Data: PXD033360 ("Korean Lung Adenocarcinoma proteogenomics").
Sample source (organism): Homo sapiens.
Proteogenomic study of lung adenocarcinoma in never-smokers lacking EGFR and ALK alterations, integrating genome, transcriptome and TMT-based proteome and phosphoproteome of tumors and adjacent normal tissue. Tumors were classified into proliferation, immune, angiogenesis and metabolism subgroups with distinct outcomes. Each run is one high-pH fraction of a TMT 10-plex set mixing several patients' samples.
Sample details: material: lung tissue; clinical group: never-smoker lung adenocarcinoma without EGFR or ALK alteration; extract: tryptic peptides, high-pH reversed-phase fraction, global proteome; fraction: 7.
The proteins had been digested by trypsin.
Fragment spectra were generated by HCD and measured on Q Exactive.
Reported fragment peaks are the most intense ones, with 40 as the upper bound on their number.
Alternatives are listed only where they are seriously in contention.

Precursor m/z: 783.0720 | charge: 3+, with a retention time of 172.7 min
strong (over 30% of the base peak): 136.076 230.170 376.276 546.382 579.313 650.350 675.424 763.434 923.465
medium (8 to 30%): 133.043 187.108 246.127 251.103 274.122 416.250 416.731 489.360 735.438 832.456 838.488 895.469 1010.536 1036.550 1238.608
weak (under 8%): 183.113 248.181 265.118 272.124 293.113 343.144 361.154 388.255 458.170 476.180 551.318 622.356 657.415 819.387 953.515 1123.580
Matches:
1. (+229.16)-WYAIC(+57.02)LSDVGDYEGIK(+229.16)	secure
Chemical formula: C102[13C]8H165N21[15N]2O31S
Monoisotopic mass: 2346.1972 Da
Matched intensity: 92%
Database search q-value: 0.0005
Taxon: Homo sapiens
Observed mass: 2346.194 Da
Residues whose order the peaks leave open: none
Assignments: y1 (376.276); y2 (489.360); y3 (546.382); y4 (675.424); y5 (838.488); y6 (953.515); y7 (1010.536); b1 (416.250); b2 (579.313); b3 (650.350); b4 (763.434); b5 (923.465); b6 (1036.550); b7 (1123.580); b8 (1238.608); y4-18 (657.415); a1 (388.255); a2 (551.318); a3 (622.356); a4 (735.438); a5 (895.469); internal IC(+57.02)-28 (246.127); internal YE-28 (265.118); internal DVG (272.124); internal IC(+57.02) (274.122); internal YE (293.113); internal C(+57.02)LS-18 (343.144); internal C(+57.02)LS (361.154); internal C(+57.02)LSD (476.180); imm(C(cam)) (133.043); imm(Y) (136.076); whole tag (230.170)